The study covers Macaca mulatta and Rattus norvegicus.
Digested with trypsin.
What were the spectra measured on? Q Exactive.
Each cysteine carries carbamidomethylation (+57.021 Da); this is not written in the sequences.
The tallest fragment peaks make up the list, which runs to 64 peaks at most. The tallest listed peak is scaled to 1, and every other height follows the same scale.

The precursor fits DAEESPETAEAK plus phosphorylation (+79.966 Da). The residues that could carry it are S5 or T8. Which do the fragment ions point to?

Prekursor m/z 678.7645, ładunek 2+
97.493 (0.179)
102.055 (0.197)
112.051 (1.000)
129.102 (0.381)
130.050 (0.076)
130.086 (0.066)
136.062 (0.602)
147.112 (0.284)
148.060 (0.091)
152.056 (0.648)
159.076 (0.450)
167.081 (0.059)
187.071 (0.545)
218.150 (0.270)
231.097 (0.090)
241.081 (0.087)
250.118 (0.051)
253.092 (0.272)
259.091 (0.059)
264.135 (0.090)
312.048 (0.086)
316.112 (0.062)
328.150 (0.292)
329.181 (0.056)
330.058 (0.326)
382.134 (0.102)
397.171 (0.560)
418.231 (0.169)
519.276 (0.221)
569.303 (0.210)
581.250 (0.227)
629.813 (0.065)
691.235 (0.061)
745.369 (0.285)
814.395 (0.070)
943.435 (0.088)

The answer is S5, corresponding to DAEES(+79.97)PETAEAK. Fits S5, not T8: y5 at 519.276 and y7 at 745.369.

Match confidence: 0.99
Fragment annotation:
mz,ion
102.055,imm(E)
129.102,y1-H2O
130.086,y1-NH3
147.112,y1
159.076,a2
187.071,b2
218.150,y2
316.112,b3
328.150,internal-PET
329.181,y3-H2O
418.231,y4
519.276,y5
745.369,y7
814.395,y8-H3PO4
943.435,y9-H3PO4